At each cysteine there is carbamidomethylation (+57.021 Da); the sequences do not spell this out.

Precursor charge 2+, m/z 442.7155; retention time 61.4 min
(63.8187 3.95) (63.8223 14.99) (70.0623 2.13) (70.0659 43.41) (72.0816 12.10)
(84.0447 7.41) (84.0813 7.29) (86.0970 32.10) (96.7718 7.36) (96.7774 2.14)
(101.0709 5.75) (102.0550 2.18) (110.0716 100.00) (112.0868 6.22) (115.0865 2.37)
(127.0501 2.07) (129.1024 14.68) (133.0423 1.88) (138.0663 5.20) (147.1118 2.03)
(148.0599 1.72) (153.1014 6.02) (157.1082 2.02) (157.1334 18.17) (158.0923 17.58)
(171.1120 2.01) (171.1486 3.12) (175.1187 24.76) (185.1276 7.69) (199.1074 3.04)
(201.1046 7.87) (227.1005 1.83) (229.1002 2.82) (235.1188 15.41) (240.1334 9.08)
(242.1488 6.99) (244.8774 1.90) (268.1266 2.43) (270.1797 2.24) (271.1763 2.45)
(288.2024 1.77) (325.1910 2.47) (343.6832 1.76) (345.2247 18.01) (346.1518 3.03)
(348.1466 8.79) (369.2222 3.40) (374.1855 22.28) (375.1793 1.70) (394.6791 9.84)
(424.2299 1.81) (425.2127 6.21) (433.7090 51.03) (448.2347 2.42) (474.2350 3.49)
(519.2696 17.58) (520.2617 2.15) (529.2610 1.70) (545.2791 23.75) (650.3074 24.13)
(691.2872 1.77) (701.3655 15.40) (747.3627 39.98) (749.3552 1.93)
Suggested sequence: HPMACLR
Reliability: near certain
Modifications: only the fixed ones
Monoisotopic mass: 883.4157 Da
Cleavages seen: 6 of 6
Order not fixed by the main ion series: none
Matched peaks: 175.1187 [y_1 +R], 288.2024 [y_2 +L], 448.2347 [y_3 +C], 519.2696 [y_4 +A], 650.3074 [y_5 +M], 747.3627 [y_6 +P], 374.1855 [y_6^2+], 235.1188 [b_2 +HP], 157.1082 [y_1-H2O], 158.0923 [y_1-NH3], 271.1763 [y_2-NH3], 348.1466 [b_3-H2O], 433.7090 [precursor-H2O^2+], 201.1046 [int PM-CO], 229.1002 [int PM], 70.0659 [imm P], 86.0970 [imm L/I], 110.0716 [imm H], 112.0868 [imm R-NH3], 133.0423 [imm C(cam)]

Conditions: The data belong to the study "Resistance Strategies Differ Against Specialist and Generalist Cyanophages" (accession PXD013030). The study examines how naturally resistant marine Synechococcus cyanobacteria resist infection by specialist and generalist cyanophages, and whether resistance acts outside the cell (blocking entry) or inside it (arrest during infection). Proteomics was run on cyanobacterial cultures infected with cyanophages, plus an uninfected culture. Conditions of this sample: organism: Synechococcus; treatment: cyanophage infection. Enzyme used for proteolysis: trypsin. Note that the data were acquired on Q Exactive with HCD fragmentation.